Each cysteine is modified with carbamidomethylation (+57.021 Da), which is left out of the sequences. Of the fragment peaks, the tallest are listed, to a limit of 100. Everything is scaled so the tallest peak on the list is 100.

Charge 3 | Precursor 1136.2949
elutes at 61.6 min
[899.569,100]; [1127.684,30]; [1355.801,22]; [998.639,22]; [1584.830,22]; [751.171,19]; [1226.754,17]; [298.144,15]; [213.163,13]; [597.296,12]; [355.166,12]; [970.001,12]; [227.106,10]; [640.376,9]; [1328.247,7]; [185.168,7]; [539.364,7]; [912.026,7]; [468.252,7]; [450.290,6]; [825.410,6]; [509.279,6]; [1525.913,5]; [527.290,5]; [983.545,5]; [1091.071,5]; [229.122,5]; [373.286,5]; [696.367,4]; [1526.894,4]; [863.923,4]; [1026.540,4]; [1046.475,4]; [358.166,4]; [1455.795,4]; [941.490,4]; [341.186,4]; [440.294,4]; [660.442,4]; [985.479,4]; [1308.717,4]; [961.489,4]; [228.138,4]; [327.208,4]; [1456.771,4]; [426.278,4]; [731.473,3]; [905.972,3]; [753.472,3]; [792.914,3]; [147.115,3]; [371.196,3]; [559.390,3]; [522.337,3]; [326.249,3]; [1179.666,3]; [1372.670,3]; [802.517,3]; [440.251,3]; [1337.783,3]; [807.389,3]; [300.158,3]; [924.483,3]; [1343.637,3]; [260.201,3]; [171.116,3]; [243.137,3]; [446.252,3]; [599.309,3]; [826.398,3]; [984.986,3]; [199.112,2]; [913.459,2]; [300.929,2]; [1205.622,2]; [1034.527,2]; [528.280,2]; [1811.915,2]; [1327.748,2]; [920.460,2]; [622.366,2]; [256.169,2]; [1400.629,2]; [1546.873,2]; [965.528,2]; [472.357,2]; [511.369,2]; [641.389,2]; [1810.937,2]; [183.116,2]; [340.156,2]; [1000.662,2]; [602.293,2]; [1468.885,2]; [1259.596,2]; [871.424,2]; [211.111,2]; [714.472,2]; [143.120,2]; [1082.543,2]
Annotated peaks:
y1 147.115
y2 260.201
y3 373.286
y4 472.357
y5 559.390
y6 660.442
y7 731.473
y8 802.517
y9 899.569
y9 2+ 450.290
y10 998.639
y11 1127.684
y12 1226.754
y13 1355.801
y14 1468.885
y15 1525.913
y18 2+ 912.026
b2 213.163
b3 326.249
b4 440.294
b5 539.364
b9 983.545
b11 1179.666
b12 1308.717
b13 1455.795
b14 1584.830
b14 2+ 792.914
b16 1810.937
b16 2+ 905.972
b17 2+ 941.490
b18 2+ 970.001
b19 2+ 1026.540
b20 2+ 1091.071
y13-H2O 1337.783
b5-NH3 522.337
b9-H2O 965.528
b18-NH3 2+ 961.489
b20-NH3 2+ 1082.543
a2 185.168
a5 511.369
int GI-CO 143.120
int GI 171.116
int EP-CO 199.112
int VE-H2O 211.111
int EP 227.106
int LN 228.138
int VE 229.122
int IE 243.137
int PEA 298.144
int GIE 300.158
int VLN 327.208
int EVE-H2O 340.156
int PAAT 341.186
int PEAG 355.166
int EVE 358.166
int EAGI 371.196
int VLNV 426.278
int PEAGI 468.252
int PAATSV 527.290
int PEAGIE 597.296
int PVEFE 602.293
Rank 1: LVLNVGYSHPVEFEPEAGIEVEVPAATSVIIK
Chance of being right: 99%
Modified residues: none; Monoisotopic mass: 3405.8072 Da; Bonds covered: 25 of 31; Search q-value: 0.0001

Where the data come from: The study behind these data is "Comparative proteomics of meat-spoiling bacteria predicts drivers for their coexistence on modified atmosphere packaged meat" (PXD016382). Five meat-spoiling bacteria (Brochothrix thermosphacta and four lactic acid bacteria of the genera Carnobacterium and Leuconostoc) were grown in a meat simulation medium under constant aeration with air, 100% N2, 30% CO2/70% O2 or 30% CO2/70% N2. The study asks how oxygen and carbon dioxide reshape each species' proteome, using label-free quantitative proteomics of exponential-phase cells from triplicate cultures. Sample conditions: material: bacterial cells; medium: meat simulation medium; time: exponential growth phase. Digestion protease: trypsin. Precursors were fragmented using HCD; instrument: Q Exactive HF-X.